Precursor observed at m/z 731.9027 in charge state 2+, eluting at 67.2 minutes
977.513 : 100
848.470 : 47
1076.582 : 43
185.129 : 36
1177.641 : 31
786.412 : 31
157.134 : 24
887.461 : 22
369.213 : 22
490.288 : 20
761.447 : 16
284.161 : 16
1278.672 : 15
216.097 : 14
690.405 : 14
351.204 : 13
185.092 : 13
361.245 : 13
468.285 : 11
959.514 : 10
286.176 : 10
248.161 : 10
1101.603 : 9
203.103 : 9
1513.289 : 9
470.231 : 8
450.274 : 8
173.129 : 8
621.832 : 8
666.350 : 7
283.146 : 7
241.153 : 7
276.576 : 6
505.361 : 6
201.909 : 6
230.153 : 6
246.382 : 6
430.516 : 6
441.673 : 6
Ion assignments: y(2) +TK at 248.16; y(3) +I at 361.25; y(4) +E at 490.29; y(6) +TV at 690.41; y(7) +A at 761.45; y(8) +S at 848.47; y(9) +E at 977.51; y(10) +V at 1076.58; y(11) +T at 1177.64; y(12) +T at 1278.67; b(2) +LA at 185.13; b(3) +T at 286.18; y(2)-H2O at 230.15; y(9)-H2O at 959.51; y(13)-H2O 2+ at 666.35; b(4)-H2O at 369.21; b(5)-H2O at 468.29; a(2) at 157.13; internal TT-H2O at 185.09; internal TT at 203.10
Top candidate: LATTVESATVEITK 0.99
Modifications: none | Chemical formula: C63H111N15O24 | Theoretical neutral mass: 1461.7926 Da | Cleavages seen: 10 of 13 | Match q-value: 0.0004 | Protein: Cellular retinoic acid-binding protein 1 (BV898_03865, A0A1W0X4F5) | Taxon: Hypsibius exemplaris | Measured neutral mass: 1461.791 Da

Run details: Organisms in this study: Ramazzottius varieornatus and Hypsibius exemplaris. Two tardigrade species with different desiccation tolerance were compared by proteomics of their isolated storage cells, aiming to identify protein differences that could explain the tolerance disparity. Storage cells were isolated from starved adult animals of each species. Storage cells from 100 starved adults per replicate isolated in HBSS, filtered (35 µm), processed with iST kit (lysis, trypsin digestion); nanoLC C18 120 min gradient, Orbitrap Exploris 480 with FAIMS (CV -45/-60), DDA HCD. Protease for the digest: trypsin. Acquisition: HCD on Orbitrap Exploris 480.